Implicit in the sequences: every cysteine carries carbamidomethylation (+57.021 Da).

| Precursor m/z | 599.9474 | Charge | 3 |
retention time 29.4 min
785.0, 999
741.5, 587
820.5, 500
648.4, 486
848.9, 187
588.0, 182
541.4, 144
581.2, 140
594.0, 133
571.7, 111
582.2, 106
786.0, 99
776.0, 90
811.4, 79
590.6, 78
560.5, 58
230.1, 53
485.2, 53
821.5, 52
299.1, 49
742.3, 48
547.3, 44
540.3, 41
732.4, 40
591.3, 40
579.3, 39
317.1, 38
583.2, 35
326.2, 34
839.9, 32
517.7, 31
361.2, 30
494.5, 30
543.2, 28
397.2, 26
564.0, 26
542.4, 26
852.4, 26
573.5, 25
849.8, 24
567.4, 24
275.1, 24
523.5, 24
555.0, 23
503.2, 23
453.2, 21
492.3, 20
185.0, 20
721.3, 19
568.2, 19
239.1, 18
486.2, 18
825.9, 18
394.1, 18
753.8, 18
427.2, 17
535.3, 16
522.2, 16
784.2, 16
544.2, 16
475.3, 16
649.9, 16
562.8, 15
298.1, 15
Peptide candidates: {"TGASWTDNIMAQKCSK": "very strong"}
Mods: only the fixed ones
Molecular formula: C74H120N22O26S2
Explained intensity: 65%
Bonds covered: 7 of 15
Neutral mass: 1796.820 Da
Residues the ladder does not order: T6-D7, N8-I9, M10-K16
Explained peaks: b3 = 230.1, b4-H2O = 299.1, b4 = 317.1, b5-H2O = 485.2, b5-H2O isotope = 486.2, b5 = 503.2, y9++ = 540.3, y14-H2O+++ = 541.4, precursor-H2O+++ = 594.0, y11++ = 648.4, y12++ = 741.5, y13-H2O++ = 776.0, y13++ = 785.0, y14++ = 820.5, y15++ = 848.9, y7 = 852.4

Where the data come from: Setup: Orbitrap Fusion ETD, CID. Fragments were measured at unit resolution, so match them within 0.5 m/z. No biological sample was used; the peptides were synthesised.